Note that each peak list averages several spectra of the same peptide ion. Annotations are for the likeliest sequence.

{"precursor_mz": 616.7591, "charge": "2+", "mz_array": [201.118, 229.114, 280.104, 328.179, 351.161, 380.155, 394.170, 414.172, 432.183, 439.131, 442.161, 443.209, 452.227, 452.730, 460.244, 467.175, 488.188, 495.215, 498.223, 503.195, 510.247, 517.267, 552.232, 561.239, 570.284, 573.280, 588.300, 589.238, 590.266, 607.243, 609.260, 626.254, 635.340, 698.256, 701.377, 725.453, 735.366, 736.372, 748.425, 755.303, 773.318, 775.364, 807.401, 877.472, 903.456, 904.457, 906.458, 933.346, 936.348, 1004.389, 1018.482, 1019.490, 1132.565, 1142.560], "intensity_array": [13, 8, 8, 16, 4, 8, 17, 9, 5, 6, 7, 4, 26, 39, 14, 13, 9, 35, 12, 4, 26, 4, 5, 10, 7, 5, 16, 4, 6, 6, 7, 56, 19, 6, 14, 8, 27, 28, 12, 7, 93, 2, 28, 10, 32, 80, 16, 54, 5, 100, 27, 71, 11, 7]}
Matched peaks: 394.170 -> y3 +SC[+57.0215]K, 495.215 -> y4 +T, 626.254 -> y5 +M, 773.318 -> y6 +F, 933.346 -> y7 +C[+57.0215], 467.175 -> y7 2+, 1004.389 -> y8 +A, 552.232 -> y9 2+ +V, 229.114 -> b2 +EV, 607.243 -> b5 +AC[+57.0215]F, 755.303 -> y6-H2O, 589.238 -> b5-H2O, 201.118 -> a2, 380.155 -> int. FMT
Rank 1: EVAC[+57.0215]FMTSC[+57.0215]K
Estimated confidence: 0.99
Mods: carbamidomethylation on C4 and carbamidomethylation on C9 | Elemental formula: C50H81N13O17S3 | Cleavages seen: 7 of 9

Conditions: Origin (species): Zea mays. The fragments were produced by CID.